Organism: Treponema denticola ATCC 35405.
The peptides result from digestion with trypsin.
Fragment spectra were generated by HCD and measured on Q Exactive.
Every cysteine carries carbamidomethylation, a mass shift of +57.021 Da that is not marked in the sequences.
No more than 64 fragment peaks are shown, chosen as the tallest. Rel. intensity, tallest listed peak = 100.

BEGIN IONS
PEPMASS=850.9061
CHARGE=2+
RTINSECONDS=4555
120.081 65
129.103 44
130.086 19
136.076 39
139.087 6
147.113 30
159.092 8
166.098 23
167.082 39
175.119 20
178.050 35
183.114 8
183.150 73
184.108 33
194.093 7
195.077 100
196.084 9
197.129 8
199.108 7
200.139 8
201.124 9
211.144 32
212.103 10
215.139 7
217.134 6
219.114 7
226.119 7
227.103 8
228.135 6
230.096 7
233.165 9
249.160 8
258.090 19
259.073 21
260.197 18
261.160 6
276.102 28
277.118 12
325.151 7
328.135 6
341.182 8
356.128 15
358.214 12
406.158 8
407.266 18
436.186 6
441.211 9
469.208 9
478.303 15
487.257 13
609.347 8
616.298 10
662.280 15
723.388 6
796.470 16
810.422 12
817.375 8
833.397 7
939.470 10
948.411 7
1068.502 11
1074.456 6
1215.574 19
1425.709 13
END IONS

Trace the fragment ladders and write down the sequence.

The precursor at m/z 850.9061 with charge 2+ has a neutral mass of 1699.798 Da.

y ions: C-terminus first, starting mass water plus a proton (19.018):
y1 147.113: +128.095 = K
y2 260.197: +113.084 = L/I
y3 407.266: +147.069 = F
y4 478.303: +71.037 = A
y5 609.347: +131.044 = M
y6 723.388: +114.041 = N
y7 810.422: +87.034 = S
y8 939.470: +129.048 = E
y9 1068.502: +129.032 = E
y10 1215.574: +147.072 = F
y12 1425.709: +210.135 = a gap (could be L/I + P, in either order)
From the final y ion to the full peptide (MH+): 275.10 = a gap (could be M(+15.99) + Q, in either order)

Putting the steps together: [275.10][210.135]FEESNMAFLK. This is not a full sequence. Each L may be isoleucine.

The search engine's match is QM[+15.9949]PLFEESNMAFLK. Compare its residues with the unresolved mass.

QM[+15.9949] weighs 275.094, for the gap of 275.10.
PL weighs 210.137, for the gap of 210.135.
The peptide's calculated mass is 1699.795 Da.

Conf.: very strong, 99%
Peak labels:
147.113  y1
260.197  y2
407.266  y3
478.303  y4
609.347  y5
723.388  y6
810.422  y7
939.470  y8
1068.502  y9
1215.574  y10
1425.709  y12
276.102  b2
129.103  y1-H2O
130.086  y1-NH3
212.103  b2-CH4SO
258.090  b2-H2O
259.073  b2-NH3
356.128  b3-NH3
469.208  b4-NH3
1074.456  b9-H2O
358.214  int PLF
406.158  int FEE
487.257  int PLFE
616.298  int PLFEE
120.081  imm(F)